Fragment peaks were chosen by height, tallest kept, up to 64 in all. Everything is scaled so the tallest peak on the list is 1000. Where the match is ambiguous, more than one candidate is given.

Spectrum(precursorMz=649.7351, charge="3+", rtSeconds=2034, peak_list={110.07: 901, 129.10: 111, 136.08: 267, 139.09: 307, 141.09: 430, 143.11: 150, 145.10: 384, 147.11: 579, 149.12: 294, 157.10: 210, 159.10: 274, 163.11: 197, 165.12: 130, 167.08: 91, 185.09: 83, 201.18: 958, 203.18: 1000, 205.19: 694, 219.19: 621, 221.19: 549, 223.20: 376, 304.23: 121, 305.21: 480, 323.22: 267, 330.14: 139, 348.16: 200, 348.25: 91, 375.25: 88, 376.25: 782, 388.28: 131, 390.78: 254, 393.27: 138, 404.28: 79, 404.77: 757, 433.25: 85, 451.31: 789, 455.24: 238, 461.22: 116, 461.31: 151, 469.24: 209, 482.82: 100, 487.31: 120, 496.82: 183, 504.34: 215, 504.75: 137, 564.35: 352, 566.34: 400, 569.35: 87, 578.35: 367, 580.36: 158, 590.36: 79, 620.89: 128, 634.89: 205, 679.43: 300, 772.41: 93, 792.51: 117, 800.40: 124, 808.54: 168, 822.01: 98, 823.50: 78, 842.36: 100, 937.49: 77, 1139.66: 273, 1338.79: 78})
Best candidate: [iTRAQ8plex]-AK[iTRAQ8plex]PSYLIDK[iTRAQ8plex]
Match confidence: firm
Elemental formula: C69[13C]21H151N20[15N]3O23
Calculated mass: 1946.1969 Da
Bond coverage: 7 of 8
Peaks accounted for:
- 451.31: y1
- 376.25: b1
- 404.77: b2++
- 305.21: intact tag
- 566.34: y2
- 578.35: b5++
- 679.43: y3
- 1139.66: y7
- 136.08: immonium Y
- 634.89: b6++
- 496.82: b4++
- 808.54: b2
- 792.51: y4
- 348.25: a1
- 569.35: b5-H2O++

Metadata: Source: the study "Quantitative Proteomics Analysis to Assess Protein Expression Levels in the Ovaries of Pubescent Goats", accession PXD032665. The sample under study is from Capra hircus. Sample conditions: strain: Anhui white goat; material: ovary; itraq mix: prepubertal and pubertal ovaries. The proteins were cleaved with trypsin. Which instrument? Q Exactive HF.